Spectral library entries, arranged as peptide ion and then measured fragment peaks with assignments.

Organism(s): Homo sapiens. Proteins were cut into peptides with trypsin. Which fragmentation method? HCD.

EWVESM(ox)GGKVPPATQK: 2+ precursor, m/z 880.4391
<pre>
129.1010 7 (y1-18);
147.1127 5 (y1);
157.0605 7;
229.1178 4 (int(VE));
257.1603 5 (y2-18);
258.1439 7 (y2-17);
270.1230 4;
275.1710 5 (y2);
288.1337 17 (a2);
298.1180 16 (b2-18);
316.1285 30 (b2);
352.1971 3;
369.1916 4;
376.2181 7 (y3);
397.1862 9 (b3-18);
415.1966 8 (b3);
477.2116 4;
495.2549 4 (int(PPATQ));
513.2649 9;
526.2299 3 (b4-18);
544.3079 11 (y5);
608.8201 3 (y12(2+));
623.3508 10 (y6-18);
624.3326 5 (y6-17);
641.3607 100 (y6);
705.3222 5;
740.4321 8 (y7);
848.4356 3 (parent-64(2+));
925.5442 3 (y9);
982.5668 10 (y10);
1037.5027 5;
1055.5120 8 (b10-64);
1065.6040 3 (y11-64);
1101.5015 4 (b10-18);
1119.5118 8 (b10);
1143.5159 3;
1152.6410 5 (y12-64);
1216.6381 5 (y12);
1281.6757 5 (y13-64);
1345.6741 5 (y13)
</pre>
Estimated probability: 0.99

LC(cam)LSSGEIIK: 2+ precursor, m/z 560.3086
<pre>
101.0712 11;
110.0720 23;
120.0810 23;
129.1024 41 (y1-18);
130.0867 27 (y1-17);
131.1181 100;
133.0433 21 (C(cam) immonium);
136.0758 29;
143.1181 30;
147.1130 38 (y1);
157.1342 25;
171.1123 10;
173.1294 17;
175.1193 32;
183.1130 12;
183.1490 13;
185.1650 24;
187.1079 17;
199.1815 10;
201.1233 26;
213.1603 14;
246.1276 62 (a2);
257.0954 23;
260.1971 27 (y2);
274.1251 47 (b2);
288.2025 10;
296.1950 10;
300.1560 17 (int(GEI));
361.1339 26 (int(SSGE));
373.2830 16 (y3);
387.1904 11 (int(SGEI));
446.2258 10;
456.2089 23;
474.2202 35;
524.8806 14;
587.3065 14;
630.3592 10;
646.3766 17 (y6);
733.4123 47 (y7);
846.4913 37 (y8)
</pre>
Estimated probability: 0.99

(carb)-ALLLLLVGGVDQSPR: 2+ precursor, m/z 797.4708
<pre>
120.0816 2;
148.9498 1;
175.1195 3 (y1);
199.1818 1 (int(LL-28));
200.1400 2 (a2);
227.1755 3 (int(LL));
228.1346 31 (b2);
255.1460 3 (y2-17);
272.1720 10 (y2);
313.2238 5 (a3);
340.2599 4 (int(LLL));
341.2186 70 (b3);
342.1804 1 (y3-17);
359.2044 9 (y3);
439.2294 2;
454.3028 87 (b4);
461.2491 5;
470.2377 2 (y4-17);
487.2634 22 (y4);
560.3146 3;
567.3871 64 (b5);
602.2903 12 (y5);
673.3997 4;
680.4706 19 (b6);
701.3559 5 (y6);
741.3480 1 (y7-17);
758.3792 39 (y7);
777.4250 2;
779.5521 4;
786.4864 3;
815.4011 100 (y8);
890.5096 2;
897.4503 2 (y9-17);
914.4698 57 (y9);
1018.5820 2;
1025.5970 2;
1027.5535 42 (y10);
1029.5764 1;
1140.6393 25 (y11);
1253.7251 11 (y12)
</pre>
Estimated probability: 0.99